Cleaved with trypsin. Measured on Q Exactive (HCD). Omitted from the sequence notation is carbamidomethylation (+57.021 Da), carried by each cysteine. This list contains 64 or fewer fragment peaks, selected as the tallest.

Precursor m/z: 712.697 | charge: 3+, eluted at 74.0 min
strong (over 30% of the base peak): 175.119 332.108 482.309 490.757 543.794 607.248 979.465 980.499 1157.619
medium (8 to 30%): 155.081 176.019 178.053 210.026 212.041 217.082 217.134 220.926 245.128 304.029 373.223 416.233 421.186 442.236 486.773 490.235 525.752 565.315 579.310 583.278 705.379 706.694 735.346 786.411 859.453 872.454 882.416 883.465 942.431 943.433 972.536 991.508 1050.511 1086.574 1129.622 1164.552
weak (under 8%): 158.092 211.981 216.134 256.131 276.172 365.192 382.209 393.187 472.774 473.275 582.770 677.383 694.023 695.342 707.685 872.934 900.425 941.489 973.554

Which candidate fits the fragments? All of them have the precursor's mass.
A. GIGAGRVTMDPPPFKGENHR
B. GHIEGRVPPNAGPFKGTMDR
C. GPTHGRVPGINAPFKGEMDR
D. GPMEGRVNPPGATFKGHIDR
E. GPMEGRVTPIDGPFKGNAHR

Option C.

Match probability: 0.99
Fragment matches:
  155.081 b2
  158.092 y1-17
  175.119 y1
  217.134 PF-28 internal
  245.128 PF internal
  256.131 b3
  276.172 FK internal
  365.192 a4
  373.223 PFK internal
  382.209 PGIN internal
  393.187 b4
  421.186 y3
  486.773 b10^2+
  490.235 y8^2+
  525.752 y9^2+
  543.794 b11^2+
  579.310 b12^2+
  582.770 y10^2+
  607.248 y5
  677.383 a7
  705.379 b7
  706.694 precursor-18^3+
  735.346 y6
  859.453 b9
  872.454 y16^2+
  882.416 y7
  972.536 b10
  979.465 y8
  991.508 y18^2+
  1050.511 y9
  1086.574 b11
  1129.622 a12
  1157.619 b12
  1164.552 y10